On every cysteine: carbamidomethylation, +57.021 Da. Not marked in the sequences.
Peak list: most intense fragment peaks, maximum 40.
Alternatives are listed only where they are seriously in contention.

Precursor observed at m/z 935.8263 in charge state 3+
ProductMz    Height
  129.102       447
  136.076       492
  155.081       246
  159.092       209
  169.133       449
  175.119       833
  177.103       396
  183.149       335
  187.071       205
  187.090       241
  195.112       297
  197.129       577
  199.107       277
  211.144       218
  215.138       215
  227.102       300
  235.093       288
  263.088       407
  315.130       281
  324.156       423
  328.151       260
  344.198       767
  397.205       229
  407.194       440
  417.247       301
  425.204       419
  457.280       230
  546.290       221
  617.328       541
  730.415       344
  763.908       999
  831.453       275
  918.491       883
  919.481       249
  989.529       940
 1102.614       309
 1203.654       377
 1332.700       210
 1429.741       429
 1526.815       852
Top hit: MMFPVFLGEQVPPETLASTLAELER (0.99)
Elemental formula: C127H201N29O38S2
Theoretical neutral mass: 2804.4129 Da
Precursor error: +15.7 ppm
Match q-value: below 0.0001
Observed mass: 2804.457 Da
Residues the ladder does not order: F3-V11, L23-E24
Peak annotations:
169.13  int(PV-CO)
175.12  y1
187.07  int(GE)
195.11  int(PP)
197.13  int(PV)
199.11  int(PE-CO)
215.14  int(TL)
227.10  int(PE)
235.09  a2
263.09  b2
315.13  int(GEQ)
324.16  int(PPE)
328.15  int(PET)
344.20  int(FPV)
417.25  y3
425.20  int(PPET)
457.28  int(PVFL)
546.29  y4
617.33  y5
730.42  y6
763.91  y14²⁺
831.45  y7
918.49  y8
989.53  y9
1102.61  y10
1203.65  y11
1332.70  y12
1429.74  y13
1526.82  y14

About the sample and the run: Taxon: Felis catus. Recorded for this sample: material: brain tissue; health: healthy. Digestion enzyme: trypsin. The peptide ions were fragmented by HCD; the mass spectrometer was Q Exactive HF.